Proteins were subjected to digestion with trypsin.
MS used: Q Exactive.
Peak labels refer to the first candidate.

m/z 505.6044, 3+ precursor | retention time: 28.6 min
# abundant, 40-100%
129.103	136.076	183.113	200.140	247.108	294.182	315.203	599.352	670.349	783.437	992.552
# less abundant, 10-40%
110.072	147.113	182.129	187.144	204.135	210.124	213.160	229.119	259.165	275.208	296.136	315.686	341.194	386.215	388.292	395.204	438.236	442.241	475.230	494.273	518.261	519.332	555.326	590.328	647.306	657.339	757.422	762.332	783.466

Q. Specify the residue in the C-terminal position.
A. Lysine, i.e. K.

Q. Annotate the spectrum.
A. y1 +K (147.113) | y3 +PA (315.203) | y6 +GNL (599.352) | y8 +SA (757.422) | b3 +TGH (296.136) | b4 +V (395.204) | b5 +V (494.273) | b6 +Y (657.339) | y1-18 (129.103) | y2-18 (200.140) | y13-17^2 (670.349) | imm H (110.072) | imm Y (136.076)

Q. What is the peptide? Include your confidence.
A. TGHVVYTSAGNLPAK (high, 99%)
Probable co-eluting peptide: QVLDLTHGK (2+), giving y2 (204.135) | y3 (341.194) | y4 (442.241) | y5 (555.326) | y7 (783.437)